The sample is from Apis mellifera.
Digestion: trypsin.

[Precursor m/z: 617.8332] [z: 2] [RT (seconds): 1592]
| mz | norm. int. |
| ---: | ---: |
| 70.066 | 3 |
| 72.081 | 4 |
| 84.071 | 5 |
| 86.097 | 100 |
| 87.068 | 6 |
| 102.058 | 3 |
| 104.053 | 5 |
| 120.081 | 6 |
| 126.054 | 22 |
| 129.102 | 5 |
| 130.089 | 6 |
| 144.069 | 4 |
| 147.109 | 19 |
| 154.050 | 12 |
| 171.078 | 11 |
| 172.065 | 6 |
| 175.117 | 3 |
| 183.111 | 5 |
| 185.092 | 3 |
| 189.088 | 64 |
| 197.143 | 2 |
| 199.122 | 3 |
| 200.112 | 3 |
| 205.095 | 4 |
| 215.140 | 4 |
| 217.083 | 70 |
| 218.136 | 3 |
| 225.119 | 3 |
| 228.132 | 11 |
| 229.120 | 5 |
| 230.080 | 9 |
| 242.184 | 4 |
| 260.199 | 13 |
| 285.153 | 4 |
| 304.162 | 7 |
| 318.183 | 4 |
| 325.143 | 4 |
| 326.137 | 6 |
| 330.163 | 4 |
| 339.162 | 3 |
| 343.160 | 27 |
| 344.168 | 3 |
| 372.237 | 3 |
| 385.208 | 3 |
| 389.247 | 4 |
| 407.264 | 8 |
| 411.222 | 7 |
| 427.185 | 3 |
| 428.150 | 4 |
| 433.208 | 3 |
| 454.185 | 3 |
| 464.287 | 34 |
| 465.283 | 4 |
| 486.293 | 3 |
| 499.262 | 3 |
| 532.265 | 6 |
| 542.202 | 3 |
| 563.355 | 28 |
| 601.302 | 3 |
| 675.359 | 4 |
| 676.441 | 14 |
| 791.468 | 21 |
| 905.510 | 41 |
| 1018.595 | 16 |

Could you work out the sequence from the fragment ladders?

For the precursor at m/z 617.8332 in charge state 2+, the neutral mass is 1233.652 Da.

Starting from water plus a proton (19.018), the y series reads from the C-terminus:
y1 147.109: +128.091 = K
y2 260.199: +113.090 = L/I
y3 407.264: +147.065 = F
y4 464.287: +57.023 = G
y5 563.355: +99.068 = V
y6 676.441: +113.086 = L/I
y7 791.468: +115.027 = D
y8 905.510: +114.042 = N
y9 1018.595: +113.085 = L/I
Difference between MH+ and the last y ion: 216.06 = possibly D + T, or E + S (order not shown)

b ions: N-terminus first, starting mass one proton (1.007):
b2 217.083: +216.076 = possibly C + L/I, or D + T, or E + S (order not shown)
b3 330.163: +113.080 = L/I

Partial sequence: {216.076}LNDLVGFLK. L stands for leucine or isoleucine, which have the same mass.

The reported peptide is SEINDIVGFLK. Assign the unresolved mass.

The gap of 216.076 is SE, calculated 216.075.
The whole peptide comes to 1233.661 Da, against 1233.652 measured.

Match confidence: 99%
Interpreted peaks: 147.11 -> y1 | 260.20 -> y2 | 407.26 -> y3 | 464.29 -> y4 | 563.36 -> y5 | 676.44 -> y6 | 791.47 -> y7 | 905.51 -> y8 | 1018.60 -> y9 | 217.08 -> b2 | 330.16 -> b3 | 129.10 -> y1-H2O | 130.09 -> y1-NH3 | 242.18 -> y2-H2O | 427.19 -> b4-NH3 | 542.20 -> b5-NH3 | 189.09 -> a2 | 205.10 -> GF internal | 228.13 -> IN internal | 229.12 -> DI internal | 230.08 -> ND internal | 304.16 -> VGF internal | 318.18 -> GFL internal | 343.16 -> IND internal | 385.21 -> DIVG internal | 72.08 -> imm(V) | 86.10 -> imm(L/I) | 102.06 -> imm(E) | 120.08 -> imm(F) | 344.17 -> IND internal iso1 | 465.28 -> y4 iso1